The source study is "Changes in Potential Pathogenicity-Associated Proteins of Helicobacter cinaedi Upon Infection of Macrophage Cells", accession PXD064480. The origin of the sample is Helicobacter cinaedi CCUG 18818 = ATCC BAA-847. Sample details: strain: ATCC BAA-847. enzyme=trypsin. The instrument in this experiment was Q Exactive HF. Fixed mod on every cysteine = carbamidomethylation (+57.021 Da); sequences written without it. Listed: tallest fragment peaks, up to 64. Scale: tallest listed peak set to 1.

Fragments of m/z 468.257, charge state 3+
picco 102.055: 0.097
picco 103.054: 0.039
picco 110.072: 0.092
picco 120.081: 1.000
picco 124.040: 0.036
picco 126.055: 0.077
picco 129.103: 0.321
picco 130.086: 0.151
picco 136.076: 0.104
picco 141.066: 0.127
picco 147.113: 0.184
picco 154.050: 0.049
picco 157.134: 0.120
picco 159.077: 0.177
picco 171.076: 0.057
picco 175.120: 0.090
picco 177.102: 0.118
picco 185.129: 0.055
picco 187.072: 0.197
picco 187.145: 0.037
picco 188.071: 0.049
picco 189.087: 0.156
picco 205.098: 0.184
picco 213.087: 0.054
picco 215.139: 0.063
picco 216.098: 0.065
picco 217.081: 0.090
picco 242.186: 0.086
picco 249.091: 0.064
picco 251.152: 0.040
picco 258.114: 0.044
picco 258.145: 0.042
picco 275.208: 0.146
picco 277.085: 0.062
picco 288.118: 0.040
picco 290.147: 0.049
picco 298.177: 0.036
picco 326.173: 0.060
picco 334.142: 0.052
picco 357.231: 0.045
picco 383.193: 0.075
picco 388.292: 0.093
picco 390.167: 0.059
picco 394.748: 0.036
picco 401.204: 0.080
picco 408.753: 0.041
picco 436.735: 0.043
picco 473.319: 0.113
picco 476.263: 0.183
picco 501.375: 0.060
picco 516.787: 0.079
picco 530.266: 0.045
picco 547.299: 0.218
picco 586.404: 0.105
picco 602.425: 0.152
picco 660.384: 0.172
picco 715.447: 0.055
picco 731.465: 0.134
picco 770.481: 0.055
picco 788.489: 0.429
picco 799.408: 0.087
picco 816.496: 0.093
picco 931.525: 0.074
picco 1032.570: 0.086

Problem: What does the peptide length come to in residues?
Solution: Residue count: 13.

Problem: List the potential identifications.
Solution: GEALTDTEIGLRK
Conf.: almost certain
Lower-ranked matches: none

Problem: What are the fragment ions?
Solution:
102.055 → imm. E
129.103 → y1-18
130.086 → y1-17
147.113 → y1
159.077 → a2
187.072 → b2
408.753 → y7^2
473.319 → y4
516.787 → y9^2
586.404 → y5
715.447 → y6
816.496 → y7
931.525 → y8
1032.570 → y9